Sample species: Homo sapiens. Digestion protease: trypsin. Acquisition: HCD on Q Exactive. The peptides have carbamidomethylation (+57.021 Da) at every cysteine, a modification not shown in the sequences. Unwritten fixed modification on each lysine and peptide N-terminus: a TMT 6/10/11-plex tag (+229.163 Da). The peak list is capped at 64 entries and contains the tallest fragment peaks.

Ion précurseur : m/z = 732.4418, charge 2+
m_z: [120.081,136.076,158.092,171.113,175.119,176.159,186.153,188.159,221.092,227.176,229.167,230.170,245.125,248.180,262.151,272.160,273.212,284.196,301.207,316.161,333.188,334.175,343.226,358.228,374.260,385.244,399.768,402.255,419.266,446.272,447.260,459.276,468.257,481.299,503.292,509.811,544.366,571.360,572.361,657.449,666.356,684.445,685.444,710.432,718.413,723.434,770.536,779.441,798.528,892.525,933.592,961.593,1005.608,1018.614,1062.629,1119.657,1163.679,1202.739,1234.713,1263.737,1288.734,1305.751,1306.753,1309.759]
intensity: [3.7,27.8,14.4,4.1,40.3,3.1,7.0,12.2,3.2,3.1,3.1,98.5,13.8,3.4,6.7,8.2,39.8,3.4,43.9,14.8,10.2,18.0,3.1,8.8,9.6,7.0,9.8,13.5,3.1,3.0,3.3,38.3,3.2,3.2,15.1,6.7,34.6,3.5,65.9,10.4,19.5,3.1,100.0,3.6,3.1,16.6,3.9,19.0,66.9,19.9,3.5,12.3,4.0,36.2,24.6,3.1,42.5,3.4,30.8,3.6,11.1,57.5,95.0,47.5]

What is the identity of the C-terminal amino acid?
Arginine (R)

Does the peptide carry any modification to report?
Nope.

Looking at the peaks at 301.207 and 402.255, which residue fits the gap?
With a residue mass of 101.048, threonine (T) matches the gap of 101.048.

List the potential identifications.
ATGILLYGLASR - 99%

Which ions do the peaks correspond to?
136.076 is immonium Y; 158.092 is y1-17; 171.113 is internal GI; 175.119 is y1; 221.092 is internal YG; 227.176 is internal IL; 230.170 is whole tag; 245.125 is y2-17; 262.151 is y2; 272.160 is internal TGI; 273.212 is a1; 284.196 is internal GIL; 301.207 is b1; 316.161 is y3-17; 333.188 is y3; 334.175 is internal LYG; 374.260 is a2; 385.244 is internal TGIL; 402.255 is b2; 446.272 is y4; 447.260 is internal LLYG; 459.276 is b3; 503.292 is y5; 544.366 is a4; 572.361 is b4; 657.449 is a5; 666.356 is y6; 685.444 is b5; 723.434 is precursor-18^2; 770.536 is a6; 779.441 is y7; 798.528 is b6; 892.525 is y8; 933.592 is a7; 961.593 is b7; 1005.608 is y9; 1018.614 is b8; 1062.629 is y10; 1163.679 is y11; 1202.739 is b10